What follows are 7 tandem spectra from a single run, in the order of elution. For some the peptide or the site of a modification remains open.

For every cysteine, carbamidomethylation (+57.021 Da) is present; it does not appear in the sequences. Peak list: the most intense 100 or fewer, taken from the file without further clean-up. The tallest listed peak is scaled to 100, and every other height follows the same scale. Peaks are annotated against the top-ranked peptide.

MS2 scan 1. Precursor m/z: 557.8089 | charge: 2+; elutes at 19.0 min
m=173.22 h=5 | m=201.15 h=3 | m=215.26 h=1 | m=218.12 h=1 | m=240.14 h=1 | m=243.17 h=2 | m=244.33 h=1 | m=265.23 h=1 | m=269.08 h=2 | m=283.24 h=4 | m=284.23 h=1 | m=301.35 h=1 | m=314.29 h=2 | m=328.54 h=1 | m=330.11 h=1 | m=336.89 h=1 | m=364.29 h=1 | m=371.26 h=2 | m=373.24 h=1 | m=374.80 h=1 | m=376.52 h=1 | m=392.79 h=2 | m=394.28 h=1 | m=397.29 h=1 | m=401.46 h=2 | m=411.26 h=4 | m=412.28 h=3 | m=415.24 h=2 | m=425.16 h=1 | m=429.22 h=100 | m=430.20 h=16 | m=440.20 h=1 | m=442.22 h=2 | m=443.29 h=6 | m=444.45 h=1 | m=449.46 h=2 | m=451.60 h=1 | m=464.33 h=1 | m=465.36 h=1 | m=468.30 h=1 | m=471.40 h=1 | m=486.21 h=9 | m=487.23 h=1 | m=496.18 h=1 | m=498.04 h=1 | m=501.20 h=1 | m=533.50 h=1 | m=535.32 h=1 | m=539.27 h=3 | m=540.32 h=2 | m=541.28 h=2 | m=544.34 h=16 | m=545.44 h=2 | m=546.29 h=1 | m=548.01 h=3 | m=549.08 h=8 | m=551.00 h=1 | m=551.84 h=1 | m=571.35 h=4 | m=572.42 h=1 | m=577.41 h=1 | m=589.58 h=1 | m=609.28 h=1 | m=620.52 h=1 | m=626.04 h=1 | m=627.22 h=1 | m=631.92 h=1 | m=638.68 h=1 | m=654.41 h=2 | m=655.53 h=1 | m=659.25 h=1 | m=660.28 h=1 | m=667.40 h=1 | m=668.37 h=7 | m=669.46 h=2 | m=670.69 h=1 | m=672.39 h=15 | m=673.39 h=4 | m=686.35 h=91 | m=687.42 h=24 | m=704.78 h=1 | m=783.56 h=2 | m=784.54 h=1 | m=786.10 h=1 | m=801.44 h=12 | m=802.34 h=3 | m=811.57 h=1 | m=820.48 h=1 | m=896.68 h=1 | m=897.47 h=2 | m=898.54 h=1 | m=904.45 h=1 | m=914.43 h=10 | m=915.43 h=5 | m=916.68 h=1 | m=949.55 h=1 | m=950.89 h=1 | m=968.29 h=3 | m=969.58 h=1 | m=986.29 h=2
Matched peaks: 429.22 y4, 544.34 y5, 672.39 y6, 801.44 y7, 914.43 y8, 443.29 b4, 571.35 b5, 686.35 b6, 411.26 y4-H2O, 654.41 y6-H2O, 668.37 b6-H2O, 173.22 a2, 549.08 p-H2O^2, 430.20 y4+i, 444.45 b4+i, 545.44 y5+i, 572.42 b5+i, 655.53 y6-H2O+i, 669.46 b6-H2O+i, 673.39 y6+i, 687.42 b6+i, 802.34 y7+i, 915.43 y8+i
Peptide call: SIIEKDPNAK, 99%
Calculated monoisotopic mass: 1113.6030 Da | Bonds covered: 5 of 9 | Protein: Phototropin-2 (PHOT2, P93025) | Taxon: Arabidopsis thaliana | Order not fixed by the main ion series: S1-I2, P7-K10

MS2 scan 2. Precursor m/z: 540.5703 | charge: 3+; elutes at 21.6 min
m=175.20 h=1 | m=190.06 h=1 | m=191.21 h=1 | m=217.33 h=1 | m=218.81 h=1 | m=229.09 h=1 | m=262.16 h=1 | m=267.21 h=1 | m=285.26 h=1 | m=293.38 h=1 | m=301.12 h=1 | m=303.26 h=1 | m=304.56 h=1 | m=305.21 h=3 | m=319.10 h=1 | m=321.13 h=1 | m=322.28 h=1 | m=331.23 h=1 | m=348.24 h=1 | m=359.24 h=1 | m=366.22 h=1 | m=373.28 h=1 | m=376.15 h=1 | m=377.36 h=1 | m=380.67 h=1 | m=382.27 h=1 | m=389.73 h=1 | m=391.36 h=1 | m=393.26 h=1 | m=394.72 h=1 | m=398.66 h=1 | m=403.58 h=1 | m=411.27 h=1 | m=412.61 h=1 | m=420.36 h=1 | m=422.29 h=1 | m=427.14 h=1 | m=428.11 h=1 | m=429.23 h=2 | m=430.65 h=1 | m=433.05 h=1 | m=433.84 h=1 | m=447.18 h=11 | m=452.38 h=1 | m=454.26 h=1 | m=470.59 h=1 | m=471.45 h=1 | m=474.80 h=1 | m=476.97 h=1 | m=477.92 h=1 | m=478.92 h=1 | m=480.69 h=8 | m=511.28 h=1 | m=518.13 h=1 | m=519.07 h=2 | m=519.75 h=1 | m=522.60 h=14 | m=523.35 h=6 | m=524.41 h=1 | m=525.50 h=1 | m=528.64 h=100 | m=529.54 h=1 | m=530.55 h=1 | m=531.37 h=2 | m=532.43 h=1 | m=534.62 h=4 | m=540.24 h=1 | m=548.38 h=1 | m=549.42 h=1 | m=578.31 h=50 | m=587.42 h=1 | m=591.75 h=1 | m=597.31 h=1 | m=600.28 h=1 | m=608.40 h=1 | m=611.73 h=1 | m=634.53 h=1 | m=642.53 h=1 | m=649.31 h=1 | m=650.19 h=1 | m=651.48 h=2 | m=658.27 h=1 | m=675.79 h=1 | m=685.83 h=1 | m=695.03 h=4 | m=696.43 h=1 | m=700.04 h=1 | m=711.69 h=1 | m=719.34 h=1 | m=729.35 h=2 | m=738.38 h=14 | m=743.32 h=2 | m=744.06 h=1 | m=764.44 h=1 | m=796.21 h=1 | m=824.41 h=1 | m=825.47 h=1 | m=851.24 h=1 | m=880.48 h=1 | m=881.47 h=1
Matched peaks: 305.21 y3, 695.03 y11^2, 738.38 y12^2, 447.18 b5, 578.31 y9-H2O^2, 534.62 p-H2O^3
Peptide call: GSSSKW(+31.99)MEFQDSAK, 25% / GSSSKWM(+31.99)EFQDSAK, 15% / another sequence or form, 60%

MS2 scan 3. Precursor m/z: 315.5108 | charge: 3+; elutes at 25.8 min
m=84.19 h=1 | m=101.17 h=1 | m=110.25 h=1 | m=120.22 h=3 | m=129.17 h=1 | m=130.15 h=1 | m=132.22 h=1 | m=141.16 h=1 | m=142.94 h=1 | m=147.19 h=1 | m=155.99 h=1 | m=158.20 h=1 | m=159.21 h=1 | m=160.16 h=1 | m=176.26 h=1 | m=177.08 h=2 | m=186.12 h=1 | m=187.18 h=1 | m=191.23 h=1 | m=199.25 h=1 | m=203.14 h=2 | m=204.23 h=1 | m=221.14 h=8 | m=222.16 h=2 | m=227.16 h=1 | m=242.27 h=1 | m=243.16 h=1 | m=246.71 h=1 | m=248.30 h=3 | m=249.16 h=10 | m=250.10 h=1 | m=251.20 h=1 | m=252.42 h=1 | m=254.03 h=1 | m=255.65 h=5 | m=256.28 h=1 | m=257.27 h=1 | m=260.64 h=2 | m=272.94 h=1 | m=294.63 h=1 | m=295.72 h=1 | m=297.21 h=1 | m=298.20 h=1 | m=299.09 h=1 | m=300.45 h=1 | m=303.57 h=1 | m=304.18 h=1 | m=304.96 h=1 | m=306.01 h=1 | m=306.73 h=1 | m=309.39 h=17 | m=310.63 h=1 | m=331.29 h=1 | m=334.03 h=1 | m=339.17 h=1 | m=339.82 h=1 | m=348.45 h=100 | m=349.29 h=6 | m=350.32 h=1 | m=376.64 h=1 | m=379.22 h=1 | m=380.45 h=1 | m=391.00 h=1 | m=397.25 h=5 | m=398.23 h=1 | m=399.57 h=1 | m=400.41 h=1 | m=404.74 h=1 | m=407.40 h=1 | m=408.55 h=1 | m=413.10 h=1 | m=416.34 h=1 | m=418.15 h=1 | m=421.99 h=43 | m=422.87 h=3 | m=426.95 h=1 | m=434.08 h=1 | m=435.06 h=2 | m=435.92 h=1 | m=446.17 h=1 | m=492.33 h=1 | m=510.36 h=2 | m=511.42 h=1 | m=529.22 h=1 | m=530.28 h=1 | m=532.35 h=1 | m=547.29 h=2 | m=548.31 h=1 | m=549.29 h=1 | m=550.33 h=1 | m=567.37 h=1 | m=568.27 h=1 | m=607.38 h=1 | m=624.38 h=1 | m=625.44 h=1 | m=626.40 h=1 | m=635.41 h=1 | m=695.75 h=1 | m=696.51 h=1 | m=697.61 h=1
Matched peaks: 397.25 y3, 255.65 y4^2, 348.45 y6^2, 421.99 y7^2, 249.16 b2, 221.14 a2, 309.39 p-H2O^3, 120.22 imm. F, 398.23 y3+i
Peptide call: TFAN(+0.98)ILHK, 98%
Calculated monoisotopic mass: 943.5127 Da | Bonds covered: 4 of 7 | Order not fixed by the main ion series: A3-N4, L6-K8

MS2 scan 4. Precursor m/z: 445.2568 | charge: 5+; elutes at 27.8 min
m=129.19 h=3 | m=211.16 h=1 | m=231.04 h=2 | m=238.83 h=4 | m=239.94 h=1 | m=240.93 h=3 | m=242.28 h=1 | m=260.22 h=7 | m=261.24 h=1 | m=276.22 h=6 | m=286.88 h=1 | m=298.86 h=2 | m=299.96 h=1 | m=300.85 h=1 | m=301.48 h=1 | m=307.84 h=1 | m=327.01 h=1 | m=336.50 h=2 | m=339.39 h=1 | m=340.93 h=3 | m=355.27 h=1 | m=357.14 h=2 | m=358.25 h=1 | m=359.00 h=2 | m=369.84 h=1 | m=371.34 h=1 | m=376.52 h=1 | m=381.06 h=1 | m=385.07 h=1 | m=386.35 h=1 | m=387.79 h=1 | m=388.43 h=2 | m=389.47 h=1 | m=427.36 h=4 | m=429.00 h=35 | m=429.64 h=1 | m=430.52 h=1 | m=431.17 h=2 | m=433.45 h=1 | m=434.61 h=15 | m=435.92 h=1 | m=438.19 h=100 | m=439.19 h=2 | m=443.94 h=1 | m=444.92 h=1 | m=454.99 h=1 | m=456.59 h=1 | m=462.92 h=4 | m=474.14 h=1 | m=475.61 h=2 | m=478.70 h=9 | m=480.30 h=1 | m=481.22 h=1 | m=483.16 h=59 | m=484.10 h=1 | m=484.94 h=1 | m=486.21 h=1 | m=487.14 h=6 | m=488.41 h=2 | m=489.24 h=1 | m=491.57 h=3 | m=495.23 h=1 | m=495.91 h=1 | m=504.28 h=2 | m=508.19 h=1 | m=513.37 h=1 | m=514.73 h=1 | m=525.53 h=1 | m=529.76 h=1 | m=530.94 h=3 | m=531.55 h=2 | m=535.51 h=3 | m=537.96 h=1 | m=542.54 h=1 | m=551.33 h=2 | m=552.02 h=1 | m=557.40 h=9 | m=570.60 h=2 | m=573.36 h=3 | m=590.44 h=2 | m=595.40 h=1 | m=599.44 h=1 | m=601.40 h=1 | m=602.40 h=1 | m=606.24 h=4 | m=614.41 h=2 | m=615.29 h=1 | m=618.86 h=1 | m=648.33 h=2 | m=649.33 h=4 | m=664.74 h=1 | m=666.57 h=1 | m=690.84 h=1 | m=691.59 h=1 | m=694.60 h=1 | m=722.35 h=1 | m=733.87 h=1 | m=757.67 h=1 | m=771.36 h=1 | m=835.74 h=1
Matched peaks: 260.22 y2, 488.41 y4, 491.57 y9^2, 276.22 b2, 129.19 y1-H2O, 590.44 y11-H2O^2, 489.24 y4+i
Peptide call: FKPIKPLGSGDTGSVHLVELK, 99%
Calculated monoisotopic mass: 2221.2471 Da | Bonds covered: 4 of 20 | Order not fixed by the main ion series: F1-K2, P3-T12, G13-L17, V18-E19, L20-K21

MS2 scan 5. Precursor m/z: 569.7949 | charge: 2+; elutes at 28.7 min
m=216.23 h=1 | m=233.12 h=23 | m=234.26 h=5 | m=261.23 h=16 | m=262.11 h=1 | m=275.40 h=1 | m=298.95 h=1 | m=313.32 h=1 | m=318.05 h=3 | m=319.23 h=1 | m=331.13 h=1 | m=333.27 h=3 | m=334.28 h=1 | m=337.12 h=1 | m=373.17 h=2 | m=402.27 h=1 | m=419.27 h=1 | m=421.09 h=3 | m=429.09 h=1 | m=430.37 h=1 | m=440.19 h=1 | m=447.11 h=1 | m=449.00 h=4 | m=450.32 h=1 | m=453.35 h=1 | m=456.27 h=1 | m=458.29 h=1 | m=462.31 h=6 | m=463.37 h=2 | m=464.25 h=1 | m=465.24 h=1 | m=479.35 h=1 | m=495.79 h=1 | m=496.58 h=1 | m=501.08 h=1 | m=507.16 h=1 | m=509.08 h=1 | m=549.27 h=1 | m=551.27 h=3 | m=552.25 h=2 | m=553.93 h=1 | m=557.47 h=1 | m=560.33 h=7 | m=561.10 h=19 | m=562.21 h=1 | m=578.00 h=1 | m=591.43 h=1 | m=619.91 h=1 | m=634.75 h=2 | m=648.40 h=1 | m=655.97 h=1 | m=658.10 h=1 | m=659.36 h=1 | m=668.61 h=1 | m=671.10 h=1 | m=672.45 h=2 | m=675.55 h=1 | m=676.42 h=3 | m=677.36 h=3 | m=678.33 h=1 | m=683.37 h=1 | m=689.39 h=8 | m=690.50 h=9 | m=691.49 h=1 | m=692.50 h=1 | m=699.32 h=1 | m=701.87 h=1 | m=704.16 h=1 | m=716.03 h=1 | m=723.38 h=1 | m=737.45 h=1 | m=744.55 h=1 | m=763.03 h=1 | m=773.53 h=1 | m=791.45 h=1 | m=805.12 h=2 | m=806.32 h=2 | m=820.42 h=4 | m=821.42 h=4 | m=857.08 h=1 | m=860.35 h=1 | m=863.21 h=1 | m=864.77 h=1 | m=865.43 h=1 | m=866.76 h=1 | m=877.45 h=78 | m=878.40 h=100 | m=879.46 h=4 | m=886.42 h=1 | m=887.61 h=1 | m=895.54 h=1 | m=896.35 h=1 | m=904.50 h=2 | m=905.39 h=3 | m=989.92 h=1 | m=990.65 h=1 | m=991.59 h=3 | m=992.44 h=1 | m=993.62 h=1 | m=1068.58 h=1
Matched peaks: 333.27 y3, 462.31 y4, 690.50 y6, 878.40 y8, 991.59 y9, 261.23 b2, 318.05 b3, 677.36 b6, 905.39 b8, 560.33 b5-H2O, 233.12 a2, 421.09 a4, 877.45 a8, 463.37 y4+i, 678.33 b6+i, 691.49 y6+i, 879.46 y8+i
Peptide call: FIGMQ(+0.98)VEVSK, 80% / FIGMQVEVSK selected as M+1, 15%

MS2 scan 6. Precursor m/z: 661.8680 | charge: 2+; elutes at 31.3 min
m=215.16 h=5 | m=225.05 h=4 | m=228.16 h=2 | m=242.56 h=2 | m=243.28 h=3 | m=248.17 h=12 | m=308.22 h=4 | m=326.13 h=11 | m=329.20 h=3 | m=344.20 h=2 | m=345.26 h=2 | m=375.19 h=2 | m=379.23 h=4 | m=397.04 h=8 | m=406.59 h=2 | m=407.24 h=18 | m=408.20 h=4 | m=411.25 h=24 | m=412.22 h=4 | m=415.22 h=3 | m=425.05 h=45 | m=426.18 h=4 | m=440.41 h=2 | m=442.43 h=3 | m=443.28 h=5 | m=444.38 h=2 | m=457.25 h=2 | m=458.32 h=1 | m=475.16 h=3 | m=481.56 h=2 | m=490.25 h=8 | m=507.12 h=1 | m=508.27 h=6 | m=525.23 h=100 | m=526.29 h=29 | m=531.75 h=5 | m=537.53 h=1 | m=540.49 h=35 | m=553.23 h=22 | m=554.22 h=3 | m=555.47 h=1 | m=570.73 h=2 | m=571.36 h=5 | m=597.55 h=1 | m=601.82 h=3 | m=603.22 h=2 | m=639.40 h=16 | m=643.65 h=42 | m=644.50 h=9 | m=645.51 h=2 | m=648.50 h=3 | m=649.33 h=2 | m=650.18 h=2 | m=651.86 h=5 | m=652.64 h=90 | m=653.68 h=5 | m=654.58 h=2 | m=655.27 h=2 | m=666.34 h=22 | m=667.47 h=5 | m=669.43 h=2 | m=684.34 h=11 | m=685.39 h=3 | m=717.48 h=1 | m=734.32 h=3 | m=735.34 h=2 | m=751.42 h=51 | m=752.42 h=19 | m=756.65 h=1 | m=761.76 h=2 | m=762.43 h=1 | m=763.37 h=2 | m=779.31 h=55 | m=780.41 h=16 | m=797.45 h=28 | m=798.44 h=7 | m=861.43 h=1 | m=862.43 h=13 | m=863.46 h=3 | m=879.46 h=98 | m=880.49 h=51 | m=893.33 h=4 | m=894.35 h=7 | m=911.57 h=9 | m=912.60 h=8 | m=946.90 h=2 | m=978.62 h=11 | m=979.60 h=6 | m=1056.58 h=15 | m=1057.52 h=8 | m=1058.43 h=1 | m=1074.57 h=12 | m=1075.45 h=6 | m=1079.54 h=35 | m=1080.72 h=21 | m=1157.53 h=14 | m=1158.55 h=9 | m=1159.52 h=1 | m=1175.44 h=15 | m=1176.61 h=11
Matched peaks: 248.17 y2, 411.25 y3, 526.29 y4, 639.40 y5, 752.42 y6, 880.49 y7, 490.25 y8^2, 243.28 b2, 344.20 b3, 443.28 b4, 571.36 b5, 684.34 b6, 797.45 b7, 508.27 y4-H2O, 862.43 y7-H2O, 225.05 b2-H2O, 326.13 b3-H2O, 553.23 b5-H2O, 666.34 b6-H2O, 215.16 a2, 415.22 a4, 652.64 p-H2O^2, 412.22 y3+i, 444.38 b4+i, 685.39 b6+i, 798.44 b7+i
Peptide call: EITVQLIN(+0.98)YTK, 55% / EITVQLINYTK selected as M+1, 30% / another sequence or form, 15%

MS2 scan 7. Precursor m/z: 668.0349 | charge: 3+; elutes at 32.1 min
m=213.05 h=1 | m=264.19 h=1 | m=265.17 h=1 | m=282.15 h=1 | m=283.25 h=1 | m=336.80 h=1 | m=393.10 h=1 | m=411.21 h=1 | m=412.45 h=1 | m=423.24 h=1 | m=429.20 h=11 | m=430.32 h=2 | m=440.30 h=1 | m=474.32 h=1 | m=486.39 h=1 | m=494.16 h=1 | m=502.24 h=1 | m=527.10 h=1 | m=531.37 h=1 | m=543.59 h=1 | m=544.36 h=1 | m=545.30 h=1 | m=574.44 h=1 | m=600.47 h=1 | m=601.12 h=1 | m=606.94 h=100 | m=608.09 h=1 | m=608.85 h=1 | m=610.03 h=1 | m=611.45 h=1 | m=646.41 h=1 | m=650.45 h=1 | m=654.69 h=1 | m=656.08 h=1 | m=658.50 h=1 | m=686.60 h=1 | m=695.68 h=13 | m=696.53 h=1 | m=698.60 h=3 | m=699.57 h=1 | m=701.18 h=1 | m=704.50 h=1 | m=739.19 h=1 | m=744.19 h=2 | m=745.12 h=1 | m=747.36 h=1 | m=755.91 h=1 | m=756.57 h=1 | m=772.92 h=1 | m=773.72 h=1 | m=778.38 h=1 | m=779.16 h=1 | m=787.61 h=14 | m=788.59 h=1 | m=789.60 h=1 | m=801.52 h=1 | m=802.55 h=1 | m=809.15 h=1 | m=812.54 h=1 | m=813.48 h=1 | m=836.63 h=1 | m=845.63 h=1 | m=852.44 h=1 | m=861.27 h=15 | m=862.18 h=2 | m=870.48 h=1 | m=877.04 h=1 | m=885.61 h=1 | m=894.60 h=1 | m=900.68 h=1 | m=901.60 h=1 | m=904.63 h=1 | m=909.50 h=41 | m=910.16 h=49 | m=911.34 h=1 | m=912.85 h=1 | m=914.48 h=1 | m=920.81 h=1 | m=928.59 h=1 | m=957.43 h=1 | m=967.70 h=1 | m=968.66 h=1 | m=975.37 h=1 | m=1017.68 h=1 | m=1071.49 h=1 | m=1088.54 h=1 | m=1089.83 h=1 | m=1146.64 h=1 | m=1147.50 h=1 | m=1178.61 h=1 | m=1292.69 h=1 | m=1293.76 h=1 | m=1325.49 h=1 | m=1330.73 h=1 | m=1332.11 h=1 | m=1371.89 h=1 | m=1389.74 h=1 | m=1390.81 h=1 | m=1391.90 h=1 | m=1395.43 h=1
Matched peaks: 429.20 y4, 698.60 y13^2, 861.27 y16^2, 909.50 y17^2, 606.94 y17^3, 787.61 b15^2, 430.32 y4+i
Peptide call: SPPPLDAPLSIIEKDPNAK, 90%
Calculated monoisotopic mass: 2001.0783 Da | Bonds covered: 4 of 18 | Protein: Phototropin-2 (PHOT2, P93025) | Taxon: Arabidopsis thaliana | Order not fixed by the main ion series: S1-P2, P4-D6, A7-D15, P16-K19

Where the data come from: Sample: Arabidopsis thaliana. Recombinant protein incubated with ATP, separated by SDS-PAGE, in-gel tryptic digestion, LC-MS/MS on an LTQ Orbitrap. The digesting enzyme was trypsin. Run on LTQ Orbitrap, fragmented with CID. Low-resolution MS/MS; allow 0.5 m/z on fragment masses.